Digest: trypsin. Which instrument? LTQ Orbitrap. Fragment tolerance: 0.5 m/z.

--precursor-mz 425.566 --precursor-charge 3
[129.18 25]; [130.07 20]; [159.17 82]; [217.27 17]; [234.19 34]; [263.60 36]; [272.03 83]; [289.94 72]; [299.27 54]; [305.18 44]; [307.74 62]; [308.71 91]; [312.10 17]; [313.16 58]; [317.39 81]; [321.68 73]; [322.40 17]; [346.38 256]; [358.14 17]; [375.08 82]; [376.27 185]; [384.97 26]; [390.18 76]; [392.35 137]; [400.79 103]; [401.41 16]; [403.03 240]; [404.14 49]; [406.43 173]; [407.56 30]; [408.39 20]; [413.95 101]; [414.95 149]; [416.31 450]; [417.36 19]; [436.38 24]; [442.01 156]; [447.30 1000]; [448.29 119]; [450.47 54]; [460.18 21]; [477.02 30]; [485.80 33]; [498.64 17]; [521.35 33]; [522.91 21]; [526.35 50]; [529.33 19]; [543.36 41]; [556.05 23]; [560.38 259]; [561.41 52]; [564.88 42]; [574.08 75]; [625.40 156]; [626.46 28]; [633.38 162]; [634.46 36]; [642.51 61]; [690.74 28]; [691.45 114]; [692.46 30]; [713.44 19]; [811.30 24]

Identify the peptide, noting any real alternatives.
KREEVWAAASK [0.99]

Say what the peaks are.
- 129.18: y1-H2O
- 159.17: Imm-W
- 234.19: y2
- 305.18: y3
- 317.39: y6^2
- 321.68: b5^2
- 376.27: y4
- 414.95: b6^2
- 447.30: y5
- 448.29: y5 isotope
- 450.47: b7^2
- 485.80: b8^2
- 521.35: b9^2
- 526.35: b4-NH3
- 543.36: b4
- 574.08: y10^2
- 633.38: y6
- 634.46: y6 isotope
- 642.51: b5

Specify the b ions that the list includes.
b4, b5, b6, b7, b8 and b9.